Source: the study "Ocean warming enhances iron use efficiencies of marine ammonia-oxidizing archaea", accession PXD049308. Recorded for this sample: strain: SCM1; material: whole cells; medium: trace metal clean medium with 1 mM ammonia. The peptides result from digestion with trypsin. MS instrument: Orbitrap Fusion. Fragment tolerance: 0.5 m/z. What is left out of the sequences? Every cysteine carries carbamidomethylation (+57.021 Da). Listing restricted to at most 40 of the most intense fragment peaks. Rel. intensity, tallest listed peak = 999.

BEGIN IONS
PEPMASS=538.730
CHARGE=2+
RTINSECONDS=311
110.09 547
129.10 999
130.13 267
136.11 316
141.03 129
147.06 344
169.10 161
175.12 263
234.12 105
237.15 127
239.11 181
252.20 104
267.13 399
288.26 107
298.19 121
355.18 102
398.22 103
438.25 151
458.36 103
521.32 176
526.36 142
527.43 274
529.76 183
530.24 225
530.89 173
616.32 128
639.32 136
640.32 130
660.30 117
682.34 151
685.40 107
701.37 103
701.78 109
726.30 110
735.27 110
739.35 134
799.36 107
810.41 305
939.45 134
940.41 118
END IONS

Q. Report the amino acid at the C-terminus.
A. Lysine [K].

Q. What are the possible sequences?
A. HETGVDCMK 0.99

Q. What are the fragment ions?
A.
y1: 147.06
y3: 438.25
y6^2: 355.18
y7: 810.41
y8: 939.45
b2: 267.13
b6: 639.32
b7: 799.36
y1-H2O: 129.10
a2: 239.11
precursor-H2O^2: 529.76

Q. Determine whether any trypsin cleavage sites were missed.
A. No site was missed.

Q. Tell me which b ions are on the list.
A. b2, b6 and b7.

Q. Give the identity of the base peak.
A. m/z 129.10 is labelled y1-H2O, which refers to the last residue (K), charge 1+ after loss of water.

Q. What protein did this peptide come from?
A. succinate dehydrogenase (Nmar_0258, A9A326), residues 299 to 307.